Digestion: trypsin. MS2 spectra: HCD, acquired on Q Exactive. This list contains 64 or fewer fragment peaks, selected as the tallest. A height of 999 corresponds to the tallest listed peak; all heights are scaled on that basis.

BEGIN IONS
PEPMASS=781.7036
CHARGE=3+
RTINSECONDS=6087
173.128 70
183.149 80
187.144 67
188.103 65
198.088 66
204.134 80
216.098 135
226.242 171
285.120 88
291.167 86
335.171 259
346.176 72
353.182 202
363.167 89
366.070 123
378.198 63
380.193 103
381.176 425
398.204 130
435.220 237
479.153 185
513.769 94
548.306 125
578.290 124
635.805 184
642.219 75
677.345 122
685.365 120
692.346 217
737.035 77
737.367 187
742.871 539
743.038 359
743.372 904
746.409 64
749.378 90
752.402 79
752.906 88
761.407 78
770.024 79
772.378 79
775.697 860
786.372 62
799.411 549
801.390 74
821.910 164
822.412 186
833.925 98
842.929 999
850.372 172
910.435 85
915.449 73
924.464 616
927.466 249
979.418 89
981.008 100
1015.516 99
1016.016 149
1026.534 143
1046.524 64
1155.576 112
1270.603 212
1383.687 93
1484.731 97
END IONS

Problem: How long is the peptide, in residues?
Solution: Residues: 21.

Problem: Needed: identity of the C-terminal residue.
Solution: K (lysine).

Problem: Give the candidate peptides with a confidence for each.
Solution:
1. QSS(+79.97)LYSLTLDEVQNHLGSSGK [0.90]
2. QS(+79.97)SLYSLTLDEVQNHLGSSGK [0.05]
Localization is not certain.

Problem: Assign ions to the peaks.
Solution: 204.13 -> y2+, 291.17 -> y3+, 378.20 -> y4+, 435.22 -> y5+, 548.31 -> y6+, 685.37 -> y7+, 799.41 -> y8+, 927.47 -> y9+, 1026.53 -> y10+, 513.77 -> y10++, 1155.58 -> y11+, 578.29 -> y11++, 1270.60 -> y12+, 635.81 -> y12++, 1383.69 -> y13+, 692.35 -> y13++, 1484.73 -> y14+, 742.87 -> y14++, 842.93 -> y16++, 924.46 -> y17++, 981.01 -> y18++, 216.10 -> b2+, 910.44 -> y9-NH3+, 833.93 -> y16-H2O++, 915.45 -> y17-H2O++, 1015.52 -> y19-H3PO4++, 198.09 -> b2-H2O+, 285.12 -> b3-H3PO4+, 366.07 -> b3-NH3+, 398.20 -> b4-H3PO4+, 479.15 -> b4-NH3+, 642.22 -> b5-NH3+, 188.10 -> a2+, 775.70 -> prec-H2O+++, 743.37 -> y14++ iso1, 1016.02 -> y19-H3PO4++ iso1

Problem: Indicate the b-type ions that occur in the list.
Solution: b2.

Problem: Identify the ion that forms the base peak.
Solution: The ion at m/z 842.929 is y16++, corresponding to the last 16 residues (SLTLDEVQNHLGSSGK), charge 2+.